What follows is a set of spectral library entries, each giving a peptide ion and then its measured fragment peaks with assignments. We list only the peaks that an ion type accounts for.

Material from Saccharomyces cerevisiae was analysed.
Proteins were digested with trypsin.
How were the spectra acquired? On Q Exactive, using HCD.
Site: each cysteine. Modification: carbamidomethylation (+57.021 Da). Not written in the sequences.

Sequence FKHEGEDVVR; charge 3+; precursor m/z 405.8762
101.1078 | 13 immonium K
102.0555 | 27 immonium E
110.0720 | 37 immonium H
120.0812 | 100 immonium F
175.1197 | 37 y1
274.1876 | 37 y2
373.2563 | 29 y3
400.2047 | 14 parent-NH3^3
422.1838 | 16 b7^2
470.7318 | 22 y8^2
488.2856 | 37 y4
534.7759 | 17 y9^2
674.3403 | 14 y6
ID confidence: 99%

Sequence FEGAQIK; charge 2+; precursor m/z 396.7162
84.0453 | 4 immonium E-H2O
84.0815 | 18 immonium K-NH3
86.0971 | 18 immonium L/I
101.0715 | 7 immonium Q
102.0555 | 8 immonium E
120.0811 | 100 immonium F
129.0662 | 3 internal GA
129.1024 | 17 y1-H2O
130.0864 | 8 y1-NH3
147.1131 | 13 y1
230.1499 | 2 y4^2
242.1871 | 2 y2-H2O
249.1234 | 40 a2
257.1244 | 15 internal GAQ
260.1970 | 7 y2
277.1186 | 11 b2
370.2068 | 3 internal GAQI
386.1666 | 3 internal EGAQ
516.3145 | 43 y5
627.3467 | 4 y6-H2O
645.3571 | 12 y6
ID confidence: 99%

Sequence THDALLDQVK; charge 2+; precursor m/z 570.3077
84.0816 | 19 immonium K-NH3
86.0972 | 40 immonium L/I
110.0718 | 13 immonium H
129.1026 | 34 y1-H2O
130.0864 | 14 y1-NH3
147.1129 | 32 y1
211.1204 | 10 a2
239.1142 | 100 b2
246.1806 | 10 y2
354.1413 | 21 b3
357.2132 | 10 y3-NH3
374.2411 | 13 y3
425.1772 | 11 b4
519.7836 | 57 y9^2
538.2612 | 14 b5
561.3018 | 13 parent-H2O^2
602.3522 | 13 y5
651.3392 | 14 b6
715.4356 | 11 y6
766.3710 | 10 b7
786.4724 | 28 y7
894.4291 | 11 b8
901.4995 | 79 y8
ID confidence: 99%

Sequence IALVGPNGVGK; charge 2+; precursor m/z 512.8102
72.0817 | 11 immonium V
84.0816 | 13 immonium K-NH3
86.0972 | 100 immonium L/I
129.1025 | 21 y1-H2O
130.0865 | 5 y1-NH3
147.1129 | 10 y1
157.1338 | 19 a2
185.1288 | 44 b2
185.1648 | 15 internal LV-CO
186.1229 | 12 y2-H2O
213.1602 | 6 internal LV
298.2127 | 21 b3
360.2247 | 5 y4
571.3229 | 6 y6
628.3414 | 30 y7
727.4102 | 14 y8
840.4979 | 8 y9
ID confidence: 99%